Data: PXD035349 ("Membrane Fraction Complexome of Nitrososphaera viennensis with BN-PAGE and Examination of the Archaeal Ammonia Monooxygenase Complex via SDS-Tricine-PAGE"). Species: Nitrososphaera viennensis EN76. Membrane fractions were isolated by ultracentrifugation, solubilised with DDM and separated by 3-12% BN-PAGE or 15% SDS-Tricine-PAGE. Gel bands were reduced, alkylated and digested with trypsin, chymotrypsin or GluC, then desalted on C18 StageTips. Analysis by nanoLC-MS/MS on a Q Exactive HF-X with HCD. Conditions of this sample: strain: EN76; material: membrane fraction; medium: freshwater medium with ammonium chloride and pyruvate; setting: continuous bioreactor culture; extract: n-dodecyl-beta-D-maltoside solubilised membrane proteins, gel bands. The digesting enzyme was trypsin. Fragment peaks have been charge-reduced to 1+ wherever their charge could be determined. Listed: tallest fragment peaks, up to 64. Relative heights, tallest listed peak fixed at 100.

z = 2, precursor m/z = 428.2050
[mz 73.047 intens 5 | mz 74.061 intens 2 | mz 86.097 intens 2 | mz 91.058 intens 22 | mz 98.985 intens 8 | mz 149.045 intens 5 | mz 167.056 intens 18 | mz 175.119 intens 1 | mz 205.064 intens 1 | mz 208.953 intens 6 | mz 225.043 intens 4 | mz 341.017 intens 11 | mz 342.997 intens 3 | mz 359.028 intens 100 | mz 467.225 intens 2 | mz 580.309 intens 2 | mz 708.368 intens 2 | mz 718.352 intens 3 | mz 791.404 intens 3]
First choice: M[Oxidation]GALYER [strong]
PTMs: oxidation on M1 | Bond coverage: 5 of 6 | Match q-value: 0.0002 | Source protein: Uncharacterized protein (NVIE_029940, A0A060HV30) | Protein positions: 151-157 | Residues whose order the peaks leave open: Y5-E6
Annotated peaks:
| m/z | ion |
|---|---|
| 86.097 | imm(L/I) |
| 175.119 | y1 |
| 205.064 | b2 |
| 467.225 | y3 |
| 580.309 | y4 |
| 708.368 | y6 |